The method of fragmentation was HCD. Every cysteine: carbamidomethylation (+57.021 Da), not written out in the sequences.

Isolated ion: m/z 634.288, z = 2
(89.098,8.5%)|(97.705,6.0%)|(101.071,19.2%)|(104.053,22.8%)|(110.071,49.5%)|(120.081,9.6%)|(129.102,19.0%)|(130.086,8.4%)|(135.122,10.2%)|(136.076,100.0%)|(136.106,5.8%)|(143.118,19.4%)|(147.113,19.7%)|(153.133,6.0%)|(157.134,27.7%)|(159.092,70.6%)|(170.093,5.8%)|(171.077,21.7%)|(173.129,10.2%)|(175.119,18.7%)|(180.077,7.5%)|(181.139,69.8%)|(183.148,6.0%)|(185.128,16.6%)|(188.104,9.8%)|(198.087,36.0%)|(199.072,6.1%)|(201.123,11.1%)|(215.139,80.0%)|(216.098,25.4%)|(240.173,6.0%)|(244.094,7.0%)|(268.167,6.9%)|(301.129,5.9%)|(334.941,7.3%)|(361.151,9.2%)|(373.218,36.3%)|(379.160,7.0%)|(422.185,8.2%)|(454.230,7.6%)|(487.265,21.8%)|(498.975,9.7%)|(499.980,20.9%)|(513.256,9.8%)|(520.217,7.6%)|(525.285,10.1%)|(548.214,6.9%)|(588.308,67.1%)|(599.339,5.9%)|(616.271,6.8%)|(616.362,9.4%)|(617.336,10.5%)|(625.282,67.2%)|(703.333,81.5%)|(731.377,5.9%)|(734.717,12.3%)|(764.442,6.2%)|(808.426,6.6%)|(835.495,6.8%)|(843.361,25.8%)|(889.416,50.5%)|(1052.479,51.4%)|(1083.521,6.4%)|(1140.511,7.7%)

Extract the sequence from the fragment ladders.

The precursor at m/z 634.288, charge 2+, has a neutral mass of 1266.561 Da.

With water plus a proton (19.018) as the starting point, the y ladder from the C-terminus reads:
y1 175.119: +156.101 = R
y3 373.218: +198.099 = perhaps P + T (order unknown)
y4 487.265: +114.047 = N
y5 588.308: +101.043 = T
y6 703.333: +115.025 = D
y7 889.416: +186.083 = W
y8 1052.479: +163.063 = Y
The gap from the last y ion to the whole peptide (MH+) is 215.09, which corresponds to perhaps N + T, or Q + S (order unknown)

For the b series, read from the N-terminus and start from a proton (1.007):
b2 216.098: +215.091 = perhaps N + T, or Q + S (order unknown)
b3 379.160: +163.062 = Y

That gives <gap 215.091>YWDTN<gap 198.099>R; these steps do not settle the rest.

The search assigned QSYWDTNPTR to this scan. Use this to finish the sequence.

QS accounts for the 215.091 gap (calc. 215.091).
PT accounts for the 198.099 gap (calc. 198.100).
The peptide's calculated mass is 1266.563 Da.

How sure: 0.99
Fragment ions:
136.076 Y immonium
703.333 y6
159.092 W immonium
625.282 precursor-H2O^2
588.308 y5
1052.479 y8
889.416 y7
373.218 y3
198.087 b2-H2O
216.098 b2
487.265 y4
101.071 a1
175.119 y1
188.104 a2
361.151 b3-H2O
379.160 b3
548.214 b4-NH3
199.072 b2-NH3